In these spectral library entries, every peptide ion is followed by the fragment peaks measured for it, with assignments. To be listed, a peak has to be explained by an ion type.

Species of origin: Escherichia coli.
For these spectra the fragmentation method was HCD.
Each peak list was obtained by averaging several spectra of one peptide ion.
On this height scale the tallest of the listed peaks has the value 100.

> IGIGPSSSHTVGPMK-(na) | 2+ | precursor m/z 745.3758
110.0714 47 imm(H)
143.1182 40 a2+
171.1131 54 b2+
228.1347 16 internal GIG
254.1500 15 internal VGP
454.2104 24 y4+
575.2716 26 y11++
594.7769 13 y12-H2O++
603.7824 58 y12++
680.3215 12 y14-NH3++
688.8332 20 y14++
791.3865 12 y7+
878.4159 18 y8+
965.4467 23 y9+
966.4629 14 y9+ isotope
1052.4838 36 y10+
1149.5345 57 y11+
1188.5511 17 y12-H2O+
1206.5564 100 y12+
1376.6658 26 y14+
Conf.: 0.99

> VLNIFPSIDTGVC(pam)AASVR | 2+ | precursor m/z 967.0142
120.0809 14 imm(F)
173.1282 3 internal SI-CO
175.1189 11 y1+
183.1128 5 internal SI-H2O
185.0920 4 internal PS
185.1647 15 a2+
201.1232 3 internal SI
213.1596 26 b2+
261.1592 6 internal IF
327.2023 82 b3+
341.2182 12 internal LNI
361.2220 4 y3+
375.2028 14 internal NIF
412.2917 20 a4+
413.2035 5 internal PSID
432.2566 3 y4+
440.2867 17 b4+
488.2874 4 internal LNIF
503.2926 4 y5+
559.3596 4 a5+
570.3293 4 b5-NH3+
587.3548 6 b5+
673.8395 8 y13++
677.3400 8 y6+
747.3739 6 y14++
833.4297 8 y8+
934.4768 24 y9+
1049.5040 17 y10+
1162.5833 5 y11+
1249.6202 9 y12+
1328.6575 4 y13-H2O+
1329.6527 4 y13-NH3+
1346.6733 100 y13+
1493.7418 21 y14+
Conf.: 0.99

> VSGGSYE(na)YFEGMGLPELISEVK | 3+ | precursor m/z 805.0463
102.0550 22 imm(E)
104.0528 29 imm(M)
120.0809 73 imm(F)
129.1024 50 y1-H2O+
130.0864 39 y1-NH3+
136.0759 77 imm(Y)
147.1130 77 y1+
159.1129 79 a2+
169.0976 15 b2-H2O+
183.1496 13 internal LP-CO
187.1079 47 b2+
199.1079 38 internal PE-CO
199.1811 17 internal LI-CO
201.1239 18 internal IS
211.1446 16 internal LP
217.0820 27 internal SE
226.1191 16 b3-H2O+
227.1028 100 internal PE
227.1762 14 internal LI
246.1813 64 y2+
316.1519 12 internal SEV
357.2139 18 y3-H2O+
375.2254 12 y3+
457.7648 29 y8++
462.2564 76 y4+
575.3401 33 y5+
669.3491 20 internal PELISE
688.4260 37 y6+
702.2739 14 b7+
817.4695 26 y7+
865.3409 12 b8+
914.5199 89 y8+
984.4109 12 a9+
1012.4003 12 b9+
1113.4579 15 a10+
1141.4543 14 b10+
1170.4799 13 a11+
1198.4695 31 b11+
1358.5311 34 a13+
1359.5531 19 a13+ isotope
1386.5302 37 b13+
Conf.: 0.99

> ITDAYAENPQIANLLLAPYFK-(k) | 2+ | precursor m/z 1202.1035
120.0810 38 imm(F)
136.0759 81 imm(Y)
187.1443 24 a2+
215.1392 29 b2+
288.1194 59 internal TDA
312.1561 44 b3-H2O+
330.1661 69 b3+
373.2087 24 a4+
401.2042 38 b4+
408.1926 35 internal PYF
811.9017 50 y14-NH3++
820.4255 37 y14++
875.9420 35 y15-H2O++
889.4454 26 y7+
1002.5288 23 y8+
1099.5522 59 y9-NH3+
1187.6140 33 y10+
1525.8129 100 y13+
1622.8207 30 y14-NH3+
1639.8601 34 y14+
1768.9136 24 y15+
1839.9576 25 y16+
Conf.: 0.99